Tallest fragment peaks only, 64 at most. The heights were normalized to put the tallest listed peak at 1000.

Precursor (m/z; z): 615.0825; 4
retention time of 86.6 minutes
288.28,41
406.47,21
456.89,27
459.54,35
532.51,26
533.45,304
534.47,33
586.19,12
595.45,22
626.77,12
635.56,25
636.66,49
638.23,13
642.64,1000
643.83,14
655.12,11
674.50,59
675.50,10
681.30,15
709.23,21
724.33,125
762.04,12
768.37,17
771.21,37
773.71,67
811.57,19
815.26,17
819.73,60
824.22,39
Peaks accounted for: 288.28 (y2 +IR); 674.50 (y6); 406.47 (y7(2+) +H); 456.89 (y8(2+) +T); 771.21 (y14(2+)); 533.45 (b2 +[TMTpro]-LD); 459.54 (b5(2+) +LRD); 635.56 (b9(2+)); 709.23 (b10(2+) +F); 773.71 (b11(2+) +E); 824.22 (b12(2+) +T); 724.33 (b17(3+)); 642.64 (y17(3+) or y11-H2O(2+)); 534.47 (b2 13C); 675.50 (y6 13C)
Proposed peptides:
1) [TMTpro]-LDLRDPAALFETHGAEEIR (prob. 0.99)
Modified residues: a TMTpro tag on the N-terminus
Monoisotopic mass: 2456.2984 Da
Error: +1.0 ppm
Intensity explained: 86%
Bond coverage: 8 of 18
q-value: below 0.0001
Protein match: Conserved oligomeric Golgi complex subunit 1 (COG1, Q8WTW3)
Species: Homo sapiens
Order taken from the database: L1-D2, L3-D5, P6-L9, G14-E17, I18-R19

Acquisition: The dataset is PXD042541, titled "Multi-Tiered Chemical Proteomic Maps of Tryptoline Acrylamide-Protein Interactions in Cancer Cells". Sample: Homo sapiens. Experimental condition: strain: Ramos; material: cells. Peptides were generated by digestion with trypsin. The fragmentation method was CID. Fragments were measured at unit resolution, so match them within 0.5 m/z.